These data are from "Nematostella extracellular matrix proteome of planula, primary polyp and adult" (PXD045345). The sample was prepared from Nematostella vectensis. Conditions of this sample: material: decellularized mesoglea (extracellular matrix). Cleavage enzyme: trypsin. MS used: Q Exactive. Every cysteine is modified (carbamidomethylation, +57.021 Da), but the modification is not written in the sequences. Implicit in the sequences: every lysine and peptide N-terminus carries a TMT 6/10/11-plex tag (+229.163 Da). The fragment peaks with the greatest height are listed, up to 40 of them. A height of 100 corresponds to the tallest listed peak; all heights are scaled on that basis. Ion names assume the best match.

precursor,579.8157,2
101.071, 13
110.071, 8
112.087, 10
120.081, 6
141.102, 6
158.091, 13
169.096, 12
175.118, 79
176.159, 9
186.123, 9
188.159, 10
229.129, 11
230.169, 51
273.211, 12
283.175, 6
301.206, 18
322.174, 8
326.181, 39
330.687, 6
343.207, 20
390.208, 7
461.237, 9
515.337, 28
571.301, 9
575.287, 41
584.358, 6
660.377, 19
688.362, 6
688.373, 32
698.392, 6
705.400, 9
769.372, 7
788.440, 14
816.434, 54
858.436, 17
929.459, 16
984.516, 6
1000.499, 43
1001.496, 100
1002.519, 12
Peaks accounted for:
| m/z | ion |
|---|---|
| 175.118 | y1 |
| 343.207 | y3 |
| 698.392 | y6 |
| 301.206 | b1 |
| 461.237 | b2 |
| 688.362 | b4 |
| 984.516 | b7 |
| 158.091 | y1-17 |
| 229.129 | y2-17 |
| 326.181 | y3-17 |
| 273.211 | a1 |
| 571.301 | precursor-17^2 |
| 141.102 | int(PA-28) |
| 169.096 | int(PA) |
| 101.071 | imm. Q |
| 112.087 | imm. R-17 |
| 230.169 | tag ion |
Match: ACNLQPAR (0.99)
Monoisotopic mass: 1157.6178 Da | Precursor error: -0.8 ppm | Explained intensity: 41% | Bonds covered: 5 of 7 | Species: Nematostella vectensis | Observed mass: 1157.617 Da